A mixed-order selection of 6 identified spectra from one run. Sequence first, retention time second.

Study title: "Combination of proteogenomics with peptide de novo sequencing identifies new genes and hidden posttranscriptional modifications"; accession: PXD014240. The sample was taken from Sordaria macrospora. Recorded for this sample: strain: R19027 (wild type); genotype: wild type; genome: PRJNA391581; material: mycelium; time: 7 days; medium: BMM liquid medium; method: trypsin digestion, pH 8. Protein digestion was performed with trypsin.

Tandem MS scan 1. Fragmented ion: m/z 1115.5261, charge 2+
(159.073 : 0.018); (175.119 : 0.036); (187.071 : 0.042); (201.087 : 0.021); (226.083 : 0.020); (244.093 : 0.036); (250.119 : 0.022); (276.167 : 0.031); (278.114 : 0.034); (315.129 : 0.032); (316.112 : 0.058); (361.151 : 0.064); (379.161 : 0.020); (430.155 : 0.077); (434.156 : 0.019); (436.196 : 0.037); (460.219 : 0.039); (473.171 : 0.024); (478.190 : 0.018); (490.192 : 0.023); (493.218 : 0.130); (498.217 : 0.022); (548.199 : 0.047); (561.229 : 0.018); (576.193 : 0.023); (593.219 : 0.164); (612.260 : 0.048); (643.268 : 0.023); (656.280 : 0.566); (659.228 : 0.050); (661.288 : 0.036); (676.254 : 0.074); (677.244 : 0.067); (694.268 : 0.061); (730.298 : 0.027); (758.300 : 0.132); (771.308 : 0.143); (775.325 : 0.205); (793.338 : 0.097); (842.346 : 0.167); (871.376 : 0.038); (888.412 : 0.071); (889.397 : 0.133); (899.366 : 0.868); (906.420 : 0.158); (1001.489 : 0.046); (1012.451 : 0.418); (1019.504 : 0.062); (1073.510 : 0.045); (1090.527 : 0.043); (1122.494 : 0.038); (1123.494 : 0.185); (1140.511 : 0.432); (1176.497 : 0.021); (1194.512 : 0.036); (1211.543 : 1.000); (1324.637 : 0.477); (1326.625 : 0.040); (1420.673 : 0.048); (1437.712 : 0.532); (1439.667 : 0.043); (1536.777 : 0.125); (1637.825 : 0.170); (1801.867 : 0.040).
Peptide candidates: {"DAENYTVLLAQIGADYGC[+57.0215]TR": "almost certain"}
Fragment assignments: [(175.119, "y1 +R"), (276.167, "y2 +T"), (436.196, "y3 +C[+57.0215]"), (493.218, "y4 +G"), (656.280, "y5 +Y"), (771.308, "y6 +D"), (842.346, "y7 +A"), (899.366, "y8 +G"), (1012.451, "y9 +I"), (1140.511, "y10 +Q"), (1211.543, "y11 +A"), (1324.637, "y12 +L"), (1437.712, "y13 +L"), (1536.777, "y14 +V"), (1637.825, "y15 +T"), (187.071, "b2 +DA"), (316.112, "b3 +E"), (430.155, "b4 +N"), (593.219, "b5 +Y"), (694.268, "b6 +T"), (793.338, "b7 +V"), (906.420, "b8 +L"), (1019.504, "b9 +L"), (1122.494, "y10-H2O"), (1194.512, "y11-NH3"), (576.193, "b5-NH3"), (676.254, "b6-H2O"), (677.244, "b6-NH3"), (775.325, "b7-H2O"), (888.412, "b8-H2O"), (889.397, "b8-NH3"), (1001.489, "b9-H2O"), (1073.510, "b10-NH3"), (201.087, "internal AE"), (226.083, "internal EN-H2O"), (244.093, "internal EN"), (250.119, "internal NY-CO"), (278.114, "internal NY"), (315.129, "internal AEN"), (361.151, "internal NYT-H2O"), (379.161, "internal NYT"), (478.190, "internal AENY")]
RT (min): 92.2

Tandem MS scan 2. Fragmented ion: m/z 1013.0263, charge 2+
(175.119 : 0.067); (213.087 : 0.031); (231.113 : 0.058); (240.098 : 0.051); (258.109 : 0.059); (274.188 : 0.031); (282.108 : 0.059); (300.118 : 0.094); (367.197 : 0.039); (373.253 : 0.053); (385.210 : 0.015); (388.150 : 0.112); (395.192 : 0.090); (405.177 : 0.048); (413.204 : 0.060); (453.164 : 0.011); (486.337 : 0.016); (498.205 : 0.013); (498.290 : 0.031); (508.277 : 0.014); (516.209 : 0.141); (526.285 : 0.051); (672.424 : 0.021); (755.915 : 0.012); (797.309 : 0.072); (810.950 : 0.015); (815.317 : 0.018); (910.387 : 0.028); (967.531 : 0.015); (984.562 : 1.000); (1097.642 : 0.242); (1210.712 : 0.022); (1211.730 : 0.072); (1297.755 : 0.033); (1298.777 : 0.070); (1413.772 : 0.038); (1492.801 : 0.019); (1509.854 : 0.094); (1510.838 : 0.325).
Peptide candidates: {"[-17.0265]-QFEQPDSLLPNTWIVVR": "almost certain"}
Fragment assignments: [(175.119, "y1 +R"), (274.188, "y2 +V"), (373.253, "y3 +V"), (486.337, "y4 +I"), (672.424, "y5 +W"), (984.562, "y8 +PNT"), (1097.642, "y9 +L"), (1210.712, "y10 +L"), (1297.755, "y11 +S"), (1509.854, "y13 +PD"), (388.150, "b3 +[-17.0265]-QFE"), (516.209, "b4 +Q"), (815.317, "b7 +PDS"), (967.531, "y8-NH3"), (1492.801, "y13-NH3"), (810.950, "y14-NH3++"), (498.205, "b4-H2O"), (797.309, "b7-H2O"), (910.387, "b8-H2O"), (231.113, "a2"), (213.087, "internal PD"), (240.098, "internal EQ-H2O"), (258.109, "internal EQ"), (282.108, "internal PDS-H2O"), (300.118, "internal PDS"), (405.177, "internal FEQ"), (413.204, "internal PDSL"), (526.285, "internal PDSLL")]
RT (min): 115.2

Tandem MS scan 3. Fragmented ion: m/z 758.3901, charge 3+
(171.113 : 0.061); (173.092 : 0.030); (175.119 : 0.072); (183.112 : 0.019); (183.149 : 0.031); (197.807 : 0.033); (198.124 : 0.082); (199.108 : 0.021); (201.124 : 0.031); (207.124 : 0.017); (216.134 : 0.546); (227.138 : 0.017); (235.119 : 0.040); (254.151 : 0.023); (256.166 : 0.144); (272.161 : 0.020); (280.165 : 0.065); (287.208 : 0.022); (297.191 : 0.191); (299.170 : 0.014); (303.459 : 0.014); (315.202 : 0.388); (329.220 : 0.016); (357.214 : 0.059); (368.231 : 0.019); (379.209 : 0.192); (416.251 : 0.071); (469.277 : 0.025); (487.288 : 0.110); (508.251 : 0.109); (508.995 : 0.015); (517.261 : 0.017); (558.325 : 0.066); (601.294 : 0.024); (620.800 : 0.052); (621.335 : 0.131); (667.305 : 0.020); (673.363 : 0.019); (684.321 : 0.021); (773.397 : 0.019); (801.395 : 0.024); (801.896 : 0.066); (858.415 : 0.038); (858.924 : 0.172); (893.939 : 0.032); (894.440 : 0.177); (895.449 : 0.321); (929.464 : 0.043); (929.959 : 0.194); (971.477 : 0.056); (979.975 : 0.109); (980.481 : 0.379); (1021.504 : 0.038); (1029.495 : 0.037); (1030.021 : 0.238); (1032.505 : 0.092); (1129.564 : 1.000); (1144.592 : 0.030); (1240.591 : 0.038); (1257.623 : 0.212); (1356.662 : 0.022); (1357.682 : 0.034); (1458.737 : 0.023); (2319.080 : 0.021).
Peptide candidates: {"SKVTAANGSTVQPHHHLEGFR": "almost certain"}
Fragment assignments: [(175.119, "y1 +R"), (379.209, "y3 +GF"), (508.251, "y4 +E"), (621.335, "y5 +L"), (895.449, "y7 +HH"), (1032.505, "y8 +H"), (1129.564, "y9 +P"), (1257.623, "y10 +Q"), (801.395, "y14++"), (858.415, "y15++ +N"), (893.939, "y16++ +A"), (929.464, "y17++ +A"), (979.975, "y18++ +T"), (216.134, "b2 +SK"), (315.202, "b3 +V"), (416.251, "b4 +T"), (487.288, "b5 +A"), (558.325, "b6 +A"), (1144.592, "b12"), (1240.591, "y10-NH3"), (620.800, "y10-NH3++"), (971.477, "y18-NH3++"), (198.124, "b2-H2O"), (199.108, "b2-NH3"), (297.191, "b3-H2O"), (469.277, "b5-H2O"), (287.208, "a3"), (173.092, "internal TA"), (183.112, "internal VT-H2O"), (201.124, "internal VT"), (207.124, "internal PH-CO"), (235.119, "internal PH"), (254.151, "internal VTA-H2O"), (272.161, "internal VTA"), (329.220, "internal KVT")]
RT (min): 10.8

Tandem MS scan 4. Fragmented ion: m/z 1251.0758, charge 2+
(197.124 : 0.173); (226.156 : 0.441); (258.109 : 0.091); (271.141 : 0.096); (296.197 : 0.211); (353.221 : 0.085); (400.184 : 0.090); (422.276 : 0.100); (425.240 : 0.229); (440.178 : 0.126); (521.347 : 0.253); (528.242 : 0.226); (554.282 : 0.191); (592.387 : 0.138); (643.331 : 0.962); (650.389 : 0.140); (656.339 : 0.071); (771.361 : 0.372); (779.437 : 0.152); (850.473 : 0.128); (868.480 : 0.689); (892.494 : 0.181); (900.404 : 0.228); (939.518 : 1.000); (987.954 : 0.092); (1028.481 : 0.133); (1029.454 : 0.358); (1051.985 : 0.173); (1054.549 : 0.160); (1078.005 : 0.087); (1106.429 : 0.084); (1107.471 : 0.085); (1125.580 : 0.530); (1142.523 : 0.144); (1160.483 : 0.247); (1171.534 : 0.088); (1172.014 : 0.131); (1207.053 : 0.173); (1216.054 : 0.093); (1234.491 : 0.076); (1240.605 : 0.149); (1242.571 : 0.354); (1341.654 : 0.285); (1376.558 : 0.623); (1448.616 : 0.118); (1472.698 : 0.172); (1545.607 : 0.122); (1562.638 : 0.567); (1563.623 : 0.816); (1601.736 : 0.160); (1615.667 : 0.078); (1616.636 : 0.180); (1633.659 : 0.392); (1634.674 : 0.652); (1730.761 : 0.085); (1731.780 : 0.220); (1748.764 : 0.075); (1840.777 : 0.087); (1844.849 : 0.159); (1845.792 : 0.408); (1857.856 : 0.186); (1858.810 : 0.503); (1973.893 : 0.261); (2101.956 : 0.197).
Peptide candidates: {"AAQEGAKDEEMTDADAPKPVVEEA": "almost certain"}
Fragment assignments: [(643.331, "y6"), (868.480, "y8 +PK"), (939.518, "y9 +A"), (1054.549, "y10 +D"), (1125.580, "y11 +A"), (1240.605, "y12 +D"), (1341.654, "y13 +T"), (1472.698, "y14 +M"), (1601.736, "y15 +E"), (1730.761, "y16 +E"), (1845.792, "y17 +D"), (1973.893, "y18 +K"), (2101.956, "y20 +GA"), (271.141, "b3 +AAQ"), (400.184, "b4 +E"), (528.242, "b6 +GA"), (656.339, "b7 +K"), (771.361, "b8 +D"), (900.404, "b9 +E"), (1029.454, "b10 +E"), (1160.483, "b11 +M"), (1376.558, "b13 +TD"), (1562.638, "b15 +AD"), (1633.659, "b16 +A"), (1858.810, "b18 +PK"), (850.473, "y8-H2O"), (1107.471, "y21-NH3++"), (1171.534, "y22-NH3++"), (1207.053, "y23-NH3++"), (440.178, "b5-NH3"), (1545.607, "b15-NH3"), (1615.667, "b16-H2O"), (1616.636, "b16-NH3"), (1840.777, "b18-H2O"), (1242.571, "parent-NH3++"), (226.156, "internal PK"), (258.109, "internal QE"), (296.197, "internal PVV"), (422.276, "internal PKPV"), (425.240, "internal PVVE"), (521.347, "internal PKPVV"), (554.282, "internal PVVEE"), (650.389, "internal PKPVVE"), (1634.674, "b16 isotope")]
RT (min): 33.7

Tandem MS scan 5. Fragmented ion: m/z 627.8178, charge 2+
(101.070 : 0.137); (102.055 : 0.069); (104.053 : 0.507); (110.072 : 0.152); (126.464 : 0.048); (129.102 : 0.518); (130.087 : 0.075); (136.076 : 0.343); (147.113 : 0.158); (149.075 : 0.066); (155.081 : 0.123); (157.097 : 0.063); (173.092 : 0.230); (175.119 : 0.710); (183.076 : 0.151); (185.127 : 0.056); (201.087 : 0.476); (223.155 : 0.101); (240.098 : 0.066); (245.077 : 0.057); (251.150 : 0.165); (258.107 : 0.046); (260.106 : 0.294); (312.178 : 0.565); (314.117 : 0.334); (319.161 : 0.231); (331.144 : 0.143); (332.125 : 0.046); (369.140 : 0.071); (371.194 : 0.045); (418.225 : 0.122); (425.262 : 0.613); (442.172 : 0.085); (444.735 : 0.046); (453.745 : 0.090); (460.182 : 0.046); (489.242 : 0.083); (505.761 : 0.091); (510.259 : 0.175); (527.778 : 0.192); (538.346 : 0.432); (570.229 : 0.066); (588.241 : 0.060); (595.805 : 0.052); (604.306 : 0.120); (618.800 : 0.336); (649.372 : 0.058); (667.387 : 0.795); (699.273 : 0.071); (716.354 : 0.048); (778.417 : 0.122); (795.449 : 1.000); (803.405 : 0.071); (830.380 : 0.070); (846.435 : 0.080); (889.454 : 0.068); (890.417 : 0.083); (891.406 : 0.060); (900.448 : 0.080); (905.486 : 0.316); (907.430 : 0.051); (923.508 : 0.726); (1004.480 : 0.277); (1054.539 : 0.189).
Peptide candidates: {"EAMQQEILHR": "almost certain"}
Fragment assignments: [(175.119, "y1 +R"), (312.178, "y2 +H"), (425.262, "y3 +L"), (538.346, "y4 +I"), (667.387, "y5 +E"), (795.449, "y6 +Q"), (923.508, "y7 +Q"), (1054.539, "y8 +M"), (527.778, "y8++"), (201.087, "b2 +EA"), (332.125, "b3 +M"), (460.182, "b4 +Q"), (588.241, "b5 +Q"), (830.380, "b7 +EI"), (649.372, "y5-H2O"), (778.417, "y6-NH3"), (905.486, "y7-H2O"), (453.745, "y7-NH3++"), (183.076, "b2-H2O"), (314.117, "b3-H2O"), (442.172, "b4-H2O"), (570.229, "b5-H2O"), (699.273, "b6-H2O"), (102.055, "a1"), (173.092, "a2"), (223.155, "internal LH-CO"), (240.098, "internal QE-H2O"), (251.150, "internal LH"), (258.107, "internal QE"), (260.106, "internal MQ"), (331.144, "internal AMQ"), (371.194, "internal QEI"), (101.070, "imm. Q"), (104.053, "imm. M"), (110.072, "imm. H")]
RT (min): 21.8

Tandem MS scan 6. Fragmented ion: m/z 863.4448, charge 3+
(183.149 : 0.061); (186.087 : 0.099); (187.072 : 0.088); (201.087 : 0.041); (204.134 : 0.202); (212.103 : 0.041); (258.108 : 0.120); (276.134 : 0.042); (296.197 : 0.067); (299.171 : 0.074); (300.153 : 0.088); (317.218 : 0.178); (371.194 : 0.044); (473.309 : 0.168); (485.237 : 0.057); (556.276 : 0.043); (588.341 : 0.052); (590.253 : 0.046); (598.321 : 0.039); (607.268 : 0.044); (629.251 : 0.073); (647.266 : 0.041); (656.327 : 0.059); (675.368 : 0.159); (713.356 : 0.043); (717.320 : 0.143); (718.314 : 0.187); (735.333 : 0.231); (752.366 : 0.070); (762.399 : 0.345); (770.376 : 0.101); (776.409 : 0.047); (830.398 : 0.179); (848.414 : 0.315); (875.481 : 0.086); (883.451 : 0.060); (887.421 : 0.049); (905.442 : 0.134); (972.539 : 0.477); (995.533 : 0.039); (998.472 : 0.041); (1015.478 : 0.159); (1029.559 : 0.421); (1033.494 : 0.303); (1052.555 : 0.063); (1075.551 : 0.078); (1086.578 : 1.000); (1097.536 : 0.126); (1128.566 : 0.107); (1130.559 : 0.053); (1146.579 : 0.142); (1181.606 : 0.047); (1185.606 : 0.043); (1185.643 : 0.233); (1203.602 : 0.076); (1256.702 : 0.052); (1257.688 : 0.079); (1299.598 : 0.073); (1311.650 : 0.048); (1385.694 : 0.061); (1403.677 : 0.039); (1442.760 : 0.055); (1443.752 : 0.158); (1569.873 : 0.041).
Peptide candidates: {"QFTETGAIGQIGEAVGGPLSSDGVIGK": "almost certain"}
Fragment assignments: [(204.134, "y2 +GK"), (317.218, "y3 +I"), (473.309, "y5 +GV"), (588.341, "y6 +D"), (675.368, "y7 +S"), (762.399, "y8 +S"), (875.481, "y9 +L"), (972.539, "y10 +P"), (1029.559, "y11 +G"), (1086.578, "y12 +G"), (1185.643, "y13 +V"), (1442.760, "y16 +GEA"), (276.134, "b2 +QF"), (607.268, "b5 +TET"), (735.333, "b7 +GA"), (848.414, "b8 +I"), (905.442, "b9 +G"), (1033.494, "b10 +Q"), (1146.579, "b11 +I"), (1203.602, "b12 +G"), (1403.677, "b14 +EA"), (590.253, "b5-NH3"), (647.266, "b6-NH3"), (717.320, "b7-H2O"), (830.398, "b8-H2O"), (887.421, "b9-H2O"), (1015.478, "b10-H2O"), (1128.566, "b11-H2O"), (186.087, "internal GQ"), (187.072, "internal GE"), (201.087, "internal EA"), (212.103, "internal GGP"), (258.108, "internal GEA"), (299.171, "internal IGQ"), (300.153, "internal IGE"), (371.194, "internal IGEA")]
RT (min): 78.8